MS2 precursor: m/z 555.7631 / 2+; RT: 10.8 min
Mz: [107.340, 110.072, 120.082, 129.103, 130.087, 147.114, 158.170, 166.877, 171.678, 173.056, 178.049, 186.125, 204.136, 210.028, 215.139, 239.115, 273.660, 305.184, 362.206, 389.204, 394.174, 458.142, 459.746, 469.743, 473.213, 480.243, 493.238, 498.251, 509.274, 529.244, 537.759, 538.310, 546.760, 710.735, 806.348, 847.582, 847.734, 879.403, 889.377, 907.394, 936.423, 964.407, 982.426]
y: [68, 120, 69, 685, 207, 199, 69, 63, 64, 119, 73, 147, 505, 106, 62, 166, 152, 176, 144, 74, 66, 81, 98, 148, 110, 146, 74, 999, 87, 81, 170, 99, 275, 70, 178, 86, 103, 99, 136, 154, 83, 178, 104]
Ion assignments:
| m/z | ion |
|---|---|
| 147.114 | y1 +K |
| 204.136 | y2 +G |
| 305.184 | y3 +T |
| 362.206 | y4 +G |
| 509.274 | y5 +F |
| 469.743 | y9^2 |
| 498.251 | y10^2 +G |
| 173.056 | b2 +DG |
| 473.213 | b5 +SGR |
| 806.348 | b8 +EFG |
| 907.394 | b9 +T |
| 129.103 | y1-H2O |
| 130.087 | y1-NH3 |
| 186.125 | y2-H2O |
| 389.204 | y7-NH3^2 |
| 889.377 | b9-H2O |
| 879.403 | a9 |
| 546.760 | prec-H2O^2 |
| 120.082 | imm F |
Leading candidate: DGSGREFGTGK 0.99
Modified residues: none
Monoisotopic mass: 1109.5102 Da
Precursor mass error: +1.3 ppm
Share of listed intensity explained: 65%
Bond coverage: 8 of 10
Measured neutral mass: 1109.512 Da
Stretches of unproven order: S3-R5

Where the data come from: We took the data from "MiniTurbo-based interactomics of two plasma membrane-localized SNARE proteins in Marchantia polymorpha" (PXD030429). Sampled organism(s): Marchantia polymorpha. Proteins were digested with trypsin. Measured on Q Exactive (HCD).